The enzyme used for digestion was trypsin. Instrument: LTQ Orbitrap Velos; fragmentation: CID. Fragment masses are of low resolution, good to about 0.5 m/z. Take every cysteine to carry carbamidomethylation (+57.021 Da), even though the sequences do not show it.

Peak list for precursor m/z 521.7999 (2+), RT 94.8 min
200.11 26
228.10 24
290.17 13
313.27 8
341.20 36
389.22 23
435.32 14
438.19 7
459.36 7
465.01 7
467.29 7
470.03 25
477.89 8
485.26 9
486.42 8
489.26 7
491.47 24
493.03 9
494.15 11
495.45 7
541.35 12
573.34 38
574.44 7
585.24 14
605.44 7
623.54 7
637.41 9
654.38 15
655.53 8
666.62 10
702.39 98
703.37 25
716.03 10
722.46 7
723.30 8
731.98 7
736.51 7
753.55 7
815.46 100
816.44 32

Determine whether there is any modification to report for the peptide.
No modifications to list.

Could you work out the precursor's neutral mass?
The neutral mass is 1041.585 Da, from (m/z − 1.00728) × 2.

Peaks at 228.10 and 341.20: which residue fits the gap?
The gap equals 113.10 and corresponds to leucine or isoleucine (L/I), which has a residue mass of 113.08.

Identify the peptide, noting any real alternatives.
NLLEALVDR
Conf.: 0.99

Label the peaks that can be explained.
200.11: a2 | 228.10: b2 | 290.17: y2 | 313.27: a3 | 341.20: b3 | 389.22: y3 | 465.01: y8 2+ | 485.26: y4-NH3 | 541.35: b5 | 573.34: y5 | 574.44: y5 isotope | 637.41: b6-NH3 | 654.38: b6 | 655.53: b6 isotope | 702.39: y6 | 703.37: y6 isotope | 736.51: b7-NH3 | 753.55: b7 | 815.46: y7 | 816.44: y7 isotope

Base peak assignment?
m/z 815.46 is due to y7, that is, the last 7 residues (LEALVDR), charge 1+.

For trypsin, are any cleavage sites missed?
No site was missed.

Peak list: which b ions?
b2, b3, b5, b6 and b7.

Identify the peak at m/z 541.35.
Assignment for m/z 541.35: b5, i.e. the first 5 residues (NLLEA), charge 1+.